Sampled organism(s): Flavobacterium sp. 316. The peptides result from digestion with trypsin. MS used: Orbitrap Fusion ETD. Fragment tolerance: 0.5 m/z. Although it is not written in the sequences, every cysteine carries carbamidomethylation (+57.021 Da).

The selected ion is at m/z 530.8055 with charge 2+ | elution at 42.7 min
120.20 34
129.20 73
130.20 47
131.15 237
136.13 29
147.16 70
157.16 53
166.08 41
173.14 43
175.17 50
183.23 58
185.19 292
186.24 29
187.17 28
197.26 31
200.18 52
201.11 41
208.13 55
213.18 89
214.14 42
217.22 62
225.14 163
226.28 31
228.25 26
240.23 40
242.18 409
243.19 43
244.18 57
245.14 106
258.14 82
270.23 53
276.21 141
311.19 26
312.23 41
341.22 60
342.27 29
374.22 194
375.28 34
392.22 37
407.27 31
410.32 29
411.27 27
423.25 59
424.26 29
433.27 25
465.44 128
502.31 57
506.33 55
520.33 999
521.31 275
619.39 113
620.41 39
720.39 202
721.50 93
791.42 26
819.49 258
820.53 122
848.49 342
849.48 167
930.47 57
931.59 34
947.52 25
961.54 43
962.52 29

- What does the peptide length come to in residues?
  The peptide has 9 residues.

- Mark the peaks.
  y1: 147.16
y2: 276.21
y3: 423.25
y4: 520.33
y5: 619.39
y6: 720.39
y7: 819.49
y7++: 410.32
y8: 947.52
b2: 242.18
b3: 341.22
y1-H2O: 129.20
y2-H2O: 258.14
y4-H2O: 502.31
y8-H2O++: 465.44
b2-NH3: 225.14
Imm-F: 120.20
y4 13C: 521.31
y6 13C: 721.50
y7 13C: 820.53

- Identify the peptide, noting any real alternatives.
  IQVTVPFEK, probability 99%

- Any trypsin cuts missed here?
  No.

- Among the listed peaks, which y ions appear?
  y1, y2, y3, y4, y5, y6, y7 and y8.